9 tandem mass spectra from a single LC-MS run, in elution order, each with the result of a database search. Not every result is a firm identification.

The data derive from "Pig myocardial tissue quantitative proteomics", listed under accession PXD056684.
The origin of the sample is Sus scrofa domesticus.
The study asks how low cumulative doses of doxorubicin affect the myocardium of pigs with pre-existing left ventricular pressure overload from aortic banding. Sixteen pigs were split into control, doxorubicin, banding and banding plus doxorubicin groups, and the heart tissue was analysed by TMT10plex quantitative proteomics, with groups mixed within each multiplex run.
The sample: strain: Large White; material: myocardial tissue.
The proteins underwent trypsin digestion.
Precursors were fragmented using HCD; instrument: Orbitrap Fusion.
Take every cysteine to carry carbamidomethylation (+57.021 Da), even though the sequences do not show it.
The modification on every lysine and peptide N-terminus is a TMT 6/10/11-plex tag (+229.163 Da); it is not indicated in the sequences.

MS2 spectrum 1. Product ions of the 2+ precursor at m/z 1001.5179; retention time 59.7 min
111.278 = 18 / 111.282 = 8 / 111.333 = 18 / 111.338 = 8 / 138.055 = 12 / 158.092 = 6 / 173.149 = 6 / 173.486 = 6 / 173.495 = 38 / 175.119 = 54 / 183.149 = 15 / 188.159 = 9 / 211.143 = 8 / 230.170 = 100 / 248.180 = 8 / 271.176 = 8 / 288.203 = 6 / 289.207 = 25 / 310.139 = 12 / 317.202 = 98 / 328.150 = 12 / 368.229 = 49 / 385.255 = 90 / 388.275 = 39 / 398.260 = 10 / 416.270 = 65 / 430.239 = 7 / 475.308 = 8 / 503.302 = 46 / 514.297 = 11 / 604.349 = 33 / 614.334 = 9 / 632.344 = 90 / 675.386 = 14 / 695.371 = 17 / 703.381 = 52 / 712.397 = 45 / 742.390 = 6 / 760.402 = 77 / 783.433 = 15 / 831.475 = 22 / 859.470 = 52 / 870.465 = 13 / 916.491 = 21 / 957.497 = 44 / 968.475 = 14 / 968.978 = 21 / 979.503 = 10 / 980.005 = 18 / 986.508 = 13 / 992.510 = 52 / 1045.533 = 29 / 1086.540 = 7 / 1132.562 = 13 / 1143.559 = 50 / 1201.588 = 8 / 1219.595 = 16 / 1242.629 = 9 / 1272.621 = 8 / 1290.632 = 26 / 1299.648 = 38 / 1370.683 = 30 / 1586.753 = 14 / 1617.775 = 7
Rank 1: SVSEAGVGESSAPTEPIR
Estimated confidence: 0.99
Mods: only the fixed ones | Bonds covered: 16 of 17 | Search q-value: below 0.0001
Fragment matches:
| m/z | ion |
|---|---|
| 175.119 | y1 |
| 288.203 | y2 |
| 385.255 | y3 |
| 514.297 | y4 |
| 712.397 | y6 |
| 783.433 | y7 |
| 870.465 | y8 |
| 957.497 | y9 |
| 1086.540 | y10 |
| 1143.559 | y11 |
| 1242.629 | y12 |
| 1299.648 | y13 |
| 1370.683 | y14 |
| 1586.753 | y16 |
| 317.202 | b1 |
| 416.270 | b2 |
| 503.302 | b3 |
| 632.344 | b4 |
| 703.381 | b5 |
| 760.402 | b6 |
| 859.470 | b7 |
| 916.491 | b8 |
| 1045.533 | b9 |
| 1132.562 | b10 |
| 1219.595 | b11 |
| 1290.632 | b12 |
| 1617.775 | b15 |
| 158.092 | y1-NH3 |
| 271.176 | y2-NH3 |
| 368.229 | y3-NH3 |
| 695.371 | y6-NH3 |
| 398.260 | b2-H2O |
| 614.334 | b4-H2O |
| 742.390 | b6-H2O |
| 1201.588 | b11-H2O |
| 1272.621 | b12-H2O |
| 289.207 | a1 |
| 388.275 | a2 |
| 475.308 | a3 |
| 604.349 | a4 |
| 675.386 | a5 |
| 831.475 | a7 |
| 992.510 | precursor-H2O++ |
| 183.149 | int PI-CO |
| 211.143 | int PI |
| 310.139 | int PTE-H2O |
| 328.150 | int PTE |
| 230.170 | cleaved tag |

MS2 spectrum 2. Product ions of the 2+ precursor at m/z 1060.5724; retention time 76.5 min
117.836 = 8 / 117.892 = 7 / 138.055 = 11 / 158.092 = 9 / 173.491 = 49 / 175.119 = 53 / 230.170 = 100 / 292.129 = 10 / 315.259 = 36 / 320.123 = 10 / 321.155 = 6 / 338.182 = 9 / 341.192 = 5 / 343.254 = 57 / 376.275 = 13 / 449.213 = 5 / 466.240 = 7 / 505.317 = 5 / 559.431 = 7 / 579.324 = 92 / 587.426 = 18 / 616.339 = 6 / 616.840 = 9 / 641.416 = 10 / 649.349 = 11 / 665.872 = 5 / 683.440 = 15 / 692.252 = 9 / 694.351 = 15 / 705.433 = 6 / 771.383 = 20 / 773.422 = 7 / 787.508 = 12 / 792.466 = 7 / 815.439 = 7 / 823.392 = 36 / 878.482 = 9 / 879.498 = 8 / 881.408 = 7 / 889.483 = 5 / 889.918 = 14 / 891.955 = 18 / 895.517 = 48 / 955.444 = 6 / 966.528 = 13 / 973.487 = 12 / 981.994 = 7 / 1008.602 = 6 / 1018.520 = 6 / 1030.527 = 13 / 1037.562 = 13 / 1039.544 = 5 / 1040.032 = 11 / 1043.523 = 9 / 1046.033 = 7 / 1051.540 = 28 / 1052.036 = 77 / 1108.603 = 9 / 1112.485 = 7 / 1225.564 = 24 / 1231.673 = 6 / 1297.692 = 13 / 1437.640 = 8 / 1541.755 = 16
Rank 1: KAEWEEVTNTAVER
Estimated confidence: 0.90
Mods: only the fixed ones | Bonds covered: 7 of 13 | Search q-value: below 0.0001
Fragment matches:
| m/z | ion |
|---|---|
| 175.119 | y1 |
| 889.483 | y8 |
| 1018.520 | y9 |
| 587.426 | b1 |
| 787.508 | b3 |
| 1231.673 | b6 |
| 665.872 | b7++ |
| 773.422 | b9++ |
| 158.092 | y1-NH3 |
| 815.439 | b10-NH3++ |
| 559.431 | a1 |
| 230.170 | cleaved tag |
Likely co-fragmented peptide: IPSRPDISSDEDIQYR, 2+, precursor 1060.54. Ions: y2 338.182, y3 466.240, y4 579.324, b4 683.440, y5 694.351, y6 823.392, b6 895.517, b7 1008.602, y9 1112.485, y10 1225.564, b10 1297.692, b12 1541.755

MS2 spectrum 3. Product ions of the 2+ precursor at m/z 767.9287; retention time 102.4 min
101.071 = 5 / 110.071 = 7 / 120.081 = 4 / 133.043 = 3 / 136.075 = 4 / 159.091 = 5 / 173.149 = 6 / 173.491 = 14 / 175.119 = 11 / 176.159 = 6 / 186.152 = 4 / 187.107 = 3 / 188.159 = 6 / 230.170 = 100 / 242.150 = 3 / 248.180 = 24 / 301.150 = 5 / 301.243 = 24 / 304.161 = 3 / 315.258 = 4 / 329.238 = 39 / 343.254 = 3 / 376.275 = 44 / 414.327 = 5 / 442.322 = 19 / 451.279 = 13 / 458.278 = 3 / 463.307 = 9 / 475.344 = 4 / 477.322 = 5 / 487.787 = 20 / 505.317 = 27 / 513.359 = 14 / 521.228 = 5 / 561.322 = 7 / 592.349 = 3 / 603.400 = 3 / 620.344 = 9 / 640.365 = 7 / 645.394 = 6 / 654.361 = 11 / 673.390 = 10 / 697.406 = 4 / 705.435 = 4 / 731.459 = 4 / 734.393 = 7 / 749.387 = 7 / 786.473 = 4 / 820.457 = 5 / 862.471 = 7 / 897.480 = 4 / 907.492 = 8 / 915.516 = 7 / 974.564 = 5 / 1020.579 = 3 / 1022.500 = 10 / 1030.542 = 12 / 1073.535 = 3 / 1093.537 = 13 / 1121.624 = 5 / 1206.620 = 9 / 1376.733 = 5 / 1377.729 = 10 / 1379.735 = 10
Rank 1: VIACLEDEK
Estimated confidence: 0.99
Mods: only the fixed ones | Bonds covered: 8 of 8 | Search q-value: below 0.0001
Fragment matches:
| m/z | ion |
|---|---|
| 376.275 | y1 |
| 505.317 | y2 |
| 620.344 | y3 |
| 749.387 | y4 |
| 862.471 | y5 |
| 1022.500 | y6 |
| 1093.537 | y7 |
| 1206.620 | y8 |
| 329.238 | b1 |
| 442.322 | b2 |
| 513.359 | b3 |
| 673.390 | b4 |
| 786.473 | b5 |
| 915.516 | b6 |
| 1030.542 | b7 |
| 301.243 | a1 |
| 414.327 | a2 |
| 645.394 | a4 |
| 133.043 | imm(C(cam)) |
| 230.170 | cleaved tag |

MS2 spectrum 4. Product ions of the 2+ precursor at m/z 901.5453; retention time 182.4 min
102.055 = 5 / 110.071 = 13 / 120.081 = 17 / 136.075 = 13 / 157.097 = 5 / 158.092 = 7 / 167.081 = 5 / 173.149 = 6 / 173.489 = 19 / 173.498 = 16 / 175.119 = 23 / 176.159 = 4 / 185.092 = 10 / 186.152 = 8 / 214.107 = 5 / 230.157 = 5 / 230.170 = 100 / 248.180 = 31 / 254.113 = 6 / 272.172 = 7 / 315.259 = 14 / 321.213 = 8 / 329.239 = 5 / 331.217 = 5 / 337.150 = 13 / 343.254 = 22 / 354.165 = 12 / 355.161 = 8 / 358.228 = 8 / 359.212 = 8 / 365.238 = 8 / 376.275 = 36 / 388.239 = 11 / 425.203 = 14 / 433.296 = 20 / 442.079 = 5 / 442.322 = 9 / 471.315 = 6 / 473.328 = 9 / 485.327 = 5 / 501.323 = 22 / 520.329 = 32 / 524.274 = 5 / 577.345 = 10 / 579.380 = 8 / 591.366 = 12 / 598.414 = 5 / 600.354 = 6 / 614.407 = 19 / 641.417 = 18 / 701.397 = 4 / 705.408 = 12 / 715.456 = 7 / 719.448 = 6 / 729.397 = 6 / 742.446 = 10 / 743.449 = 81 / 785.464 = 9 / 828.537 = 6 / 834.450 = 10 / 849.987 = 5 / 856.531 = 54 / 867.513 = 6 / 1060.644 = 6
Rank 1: IVHYVIETLEK
Estimated confidence: 0.99
Mods: only the fixed ones | Bonds covered: 6 of 10 | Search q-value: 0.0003
Fragment matches:
| m/z | ion |
|---|---|
| 376.275 | y1 |
| 719.448 | y4 |
| 1060.644 | y7 |
| 343.254 | b1 |
| 442.322 | b2 |
| 579.380 | b3 |
| 742.446 | b4 |
| 315.259 | a1 |
| 102.055 | imm(E) |
| 110.071 | imm(H) |
| 136.075 | imm(Y) |
| 230.170 | cleaved tag |

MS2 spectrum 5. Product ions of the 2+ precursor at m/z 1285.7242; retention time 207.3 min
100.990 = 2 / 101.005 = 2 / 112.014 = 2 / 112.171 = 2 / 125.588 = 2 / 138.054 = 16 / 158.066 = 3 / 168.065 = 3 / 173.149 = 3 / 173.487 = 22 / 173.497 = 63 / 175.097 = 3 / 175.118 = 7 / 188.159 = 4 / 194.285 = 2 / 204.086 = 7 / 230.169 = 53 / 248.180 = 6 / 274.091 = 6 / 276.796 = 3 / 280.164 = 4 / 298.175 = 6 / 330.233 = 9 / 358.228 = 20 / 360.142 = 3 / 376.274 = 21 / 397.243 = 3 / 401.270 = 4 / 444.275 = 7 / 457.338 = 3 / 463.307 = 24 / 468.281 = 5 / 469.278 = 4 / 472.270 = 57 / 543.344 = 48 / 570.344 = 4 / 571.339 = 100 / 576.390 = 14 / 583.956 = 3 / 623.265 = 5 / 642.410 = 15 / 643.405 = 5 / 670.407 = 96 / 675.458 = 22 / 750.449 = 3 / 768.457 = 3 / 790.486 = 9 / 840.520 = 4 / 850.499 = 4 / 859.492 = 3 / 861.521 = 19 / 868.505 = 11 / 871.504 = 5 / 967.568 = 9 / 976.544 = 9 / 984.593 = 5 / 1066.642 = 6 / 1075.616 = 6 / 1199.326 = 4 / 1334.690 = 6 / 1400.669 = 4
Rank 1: QNVVPTVVAVGSDVDADVLSK
Estimated confidence: 0.99
Mods: only the fixed ones | Bonds covered: 16 of 20 | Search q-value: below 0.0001
Fragment matches:
| m/z | ion |
|---|---|
| 376.274 | y1 |
| 463.307 | y2 |
| 576.390 | y3 |
| 675.458 | y4 |
| 790.486 | y5 |
| 861.521 | y6 |
| 976.544 | y7 |
| 1075.616 | y8 |
| 1334.690 | y11 |
| 358.228 | b1 |
| 472.270 | b2 |
| 571.339 | b3 |
| 670.407 | b4 |
| 868.505 | b6 |
| 967.568 | b7 |
| 1066.642 | b8 |
| 850.499 | b6-H2O |
| 330.233 | a1 |
| 444.275 | a2 |
| 543.344 | a3 |
| 642.410 | a4 |
| 280.164 | int VPT-H2O |
| 298.175 | int VPT |
| 397.243 | int VVPT |
| 468.281 | int PTVVA |
| 230.169 | cleaved tag |

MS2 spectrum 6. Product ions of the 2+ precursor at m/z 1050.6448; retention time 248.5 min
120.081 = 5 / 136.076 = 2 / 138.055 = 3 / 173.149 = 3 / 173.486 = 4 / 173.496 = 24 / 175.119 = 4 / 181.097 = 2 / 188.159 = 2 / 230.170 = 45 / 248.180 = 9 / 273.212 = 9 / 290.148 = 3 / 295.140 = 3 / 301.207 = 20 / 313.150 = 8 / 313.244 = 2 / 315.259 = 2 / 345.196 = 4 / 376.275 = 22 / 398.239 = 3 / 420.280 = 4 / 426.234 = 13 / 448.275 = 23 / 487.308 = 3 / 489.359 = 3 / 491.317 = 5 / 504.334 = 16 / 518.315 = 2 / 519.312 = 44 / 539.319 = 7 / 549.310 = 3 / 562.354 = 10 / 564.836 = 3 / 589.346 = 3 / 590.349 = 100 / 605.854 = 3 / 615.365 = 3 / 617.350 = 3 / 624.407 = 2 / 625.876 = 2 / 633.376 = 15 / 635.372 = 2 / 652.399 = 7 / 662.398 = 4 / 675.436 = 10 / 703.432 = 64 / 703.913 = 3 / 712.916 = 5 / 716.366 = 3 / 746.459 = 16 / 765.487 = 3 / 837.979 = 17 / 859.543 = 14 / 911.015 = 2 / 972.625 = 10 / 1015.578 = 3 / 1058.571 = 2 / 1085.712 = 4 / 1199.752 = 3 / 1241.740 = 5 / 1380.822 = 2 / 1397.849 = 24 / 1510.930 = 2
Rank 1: AFAAIPTNILLLEQK
Estimated confidence: 0.99
Mods: only the fixed ones | Bonds covered: 13 of 14 | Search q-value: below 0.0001
Fragment matches:
| m/z | ion |
|---|---|
| 376.275 | y1 |
| 504.334 | y2 |
| 633.376 | y3 |
| 746.459 | y4 |
| 859.543 | y5 |
| 972.625 | y6 |
| 1085.712 | y7 |
| 1199.752 | y8 |
| 1397.849 | y10 |
| 1510.930 | y11 |
| 301.207 | b1 |
| 448.275 | b2 |
| 519.312 | b3 |
| 590.349 | b4 |
| 703.432 | b5 |
| 1015.578 | b8 |
| 1241.740 | b10 |
| 487.308 | y2-NH3 |
| 615.365 | y3-H2O |
| 1380.822 | y10-NH3 |
| 273.212 | a1 |
| 420.280 | a2 |
| 491.317 | a3 |
| 562.354 | a4 |
| 675.436 | a5 |
| 290.148 | int FAA |
| 295.140 | int PTN-H2O |
| 313.150 | int PTN |
| 426.234 | int IPTN |
| 539.319 | int PTNIL |
| 652.399 | int PTNILL |
| 120.081 | imm(F) |
| 230.170 | cleaved tag |

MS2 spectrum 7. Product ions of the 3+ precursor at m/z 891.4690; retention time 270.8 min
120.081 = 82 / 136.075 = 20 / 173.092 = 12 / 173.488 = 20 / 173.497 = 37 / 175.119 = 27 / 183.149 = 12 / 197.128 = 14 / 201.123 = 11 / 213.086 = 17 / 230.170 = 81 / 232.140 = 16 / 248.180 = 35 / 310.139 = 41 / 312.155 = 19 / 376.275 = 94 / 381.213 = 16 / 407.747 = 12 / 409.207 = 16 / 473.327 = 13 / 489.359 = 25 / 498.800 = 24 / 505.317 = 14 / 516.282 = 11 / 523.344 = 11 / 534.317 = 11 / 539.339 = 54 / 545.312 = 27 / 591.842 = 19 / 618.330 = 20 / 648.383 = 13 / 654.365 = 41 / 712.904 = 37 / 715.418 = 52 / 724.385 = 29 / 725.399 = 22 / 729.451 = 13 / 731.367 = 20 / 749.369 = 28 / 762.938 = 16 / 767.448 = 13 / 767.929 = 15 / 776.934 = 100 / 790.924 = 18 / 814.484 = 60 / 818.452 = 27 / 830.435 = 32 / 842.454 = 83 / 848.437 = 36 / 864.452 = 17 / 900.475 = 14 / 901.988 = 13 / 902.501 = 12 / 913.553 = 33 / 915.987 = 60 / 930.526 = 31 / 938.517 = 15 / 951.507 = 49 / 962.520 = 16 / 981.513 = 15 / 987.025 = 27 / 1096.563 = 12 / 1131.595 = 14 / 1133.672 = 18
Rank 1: TVDIGVVTAEDALNYGFSGVM[Oxidation]LR
Estimated confidence: 0.90
Mods: oxidation on M21 | Bonds covered: 5 of 22 | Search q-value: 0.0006
Fragment matches:
| m/z | ion |
|---|---|
| 175.119 | y1 |
| 545.312 | b3 |
| 715.418 | b5 |
| 814.484 | b6 |
| 913.553 | b7 |
| 818.452 | y8-CH4SO |
| 981.513 | y9-CH4SO |
| 120.081 | imm(F) |
| 136.075 | imm(Y) |
| 230.170 | cleaved tag |
Likely co-fragmented peptide: TASEM[Oxidation]VLADDNFSTIVAAVEEGR, 3+, precursor 890.78. Ions: y2 232.140, b4 618.330, y7 731.367, y8 830.435, y11 1131.595

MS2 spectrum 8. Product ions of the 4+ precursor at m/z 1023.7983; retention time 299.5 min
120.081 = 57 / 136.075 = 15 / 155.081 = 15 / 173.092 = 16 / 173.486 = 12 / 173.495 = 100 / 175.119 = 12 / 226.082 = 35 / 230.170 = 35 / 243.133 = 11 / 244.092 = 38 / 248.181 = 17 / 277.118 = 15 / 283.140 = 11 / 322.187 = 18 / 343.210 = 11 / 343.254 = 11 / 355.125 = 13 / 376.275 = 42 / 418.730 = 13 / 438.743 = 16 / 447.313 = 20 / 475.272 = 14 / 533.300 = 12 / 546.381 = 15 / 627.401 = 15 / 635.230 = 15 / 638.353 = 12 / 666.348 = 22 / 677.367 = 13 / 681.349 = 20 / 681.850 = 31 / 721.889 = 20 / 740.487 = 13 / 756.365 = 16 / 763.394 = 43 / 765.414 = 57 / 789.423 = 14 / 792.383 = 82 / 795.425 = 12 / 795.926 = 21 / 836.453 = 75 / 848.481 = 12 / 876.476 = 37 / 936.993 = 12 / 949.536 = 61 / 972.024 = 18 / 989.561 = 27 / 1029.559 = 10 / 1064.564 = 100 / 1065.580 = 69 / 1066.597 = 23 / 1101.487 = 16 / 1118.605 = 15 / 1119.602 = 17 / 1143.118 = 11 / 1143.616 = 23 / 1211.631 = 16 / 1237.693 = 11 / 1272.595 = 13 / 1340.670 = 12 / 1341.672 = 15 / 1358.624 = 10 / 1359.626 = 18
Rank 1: VAAGVLCELAQDKEAAEAIEAEGATAPLTELLHSR
Estimated confidence: 0.60
Fragment matches:
| m/z | ion |
|---|---|
| 175.119 | y1 |
| 533.300 | y9++ |
| 1237.693 | y11 |
| 627.401 | b5 |
| 740.487 | b6 |
| 1029.559 | b8 |
| 972.024 | b14++ |
| 1143.118 | b18++ |
| 1119.602 | y10-NH3 |
| 230.170 | cleaved tag |
| 1143.616 | b18++ M+1 |
Likely co-fragmented peptide: ANFSNILENEFTVSGLTEDAAYEFR, 3+, precursor 1022.83. Ions: y2 322.187, y6 756.365, b5 763.394, b6 876.476, b7 989.561, y9 1101.487, b8 1118.605, y12 1358.624

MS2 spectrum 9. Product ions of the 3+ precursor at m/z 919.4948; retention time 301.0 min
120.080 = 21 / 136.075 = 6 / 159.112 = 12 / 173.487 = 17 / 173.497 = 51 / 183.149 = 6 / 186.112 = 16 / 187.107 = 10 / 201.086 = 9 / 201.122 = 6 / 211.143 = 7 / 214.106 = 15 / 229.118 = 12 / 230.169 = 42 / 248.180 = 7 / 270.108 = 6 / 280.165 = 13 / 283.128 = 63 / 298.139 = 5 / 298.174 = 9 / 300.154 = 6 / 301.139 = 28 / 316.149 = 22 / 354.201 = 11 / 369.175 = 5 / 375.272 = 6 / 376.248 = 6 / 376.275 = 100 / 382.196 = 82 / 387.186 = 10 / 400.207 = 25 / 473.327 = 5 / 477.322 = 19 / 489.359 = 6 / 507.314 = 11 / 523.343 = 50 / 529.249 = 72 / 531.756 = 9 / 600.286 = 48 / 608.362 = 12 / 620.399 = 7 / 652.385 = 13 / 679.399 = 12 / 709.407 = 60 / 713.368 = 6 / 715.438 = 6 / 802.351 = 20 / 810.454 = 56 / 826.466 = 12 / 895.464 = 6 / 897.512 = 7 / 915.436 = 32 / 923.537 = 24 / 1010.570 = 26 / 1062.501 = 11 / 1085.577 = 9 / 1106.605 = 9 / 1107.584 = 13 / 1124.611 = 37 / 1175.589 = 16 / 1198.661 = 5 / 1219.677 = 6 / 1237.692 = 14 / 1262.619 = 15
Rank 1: NNNDNIFLSPLSISTAFAMTK
Estimated confidence: 0.90
Mods: only the fixed ones | Bonds covered: 7 of 20 | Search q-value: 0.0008 | From protein: Antithrombin-III (SERPINC1, P41361)
Fragment matches:
| m/z | ion |
|---|---|
| 376.275 | y1 |
| 477.322 | y2 |
| 608.362 | y3 |
| 679.399 | y4 |
| 826.466 | y5 |
| 1085.577 | y8 |
| 1198.661 | y9 |
| 120.080 | imm(F) |
| 230.169 | cleaved tag |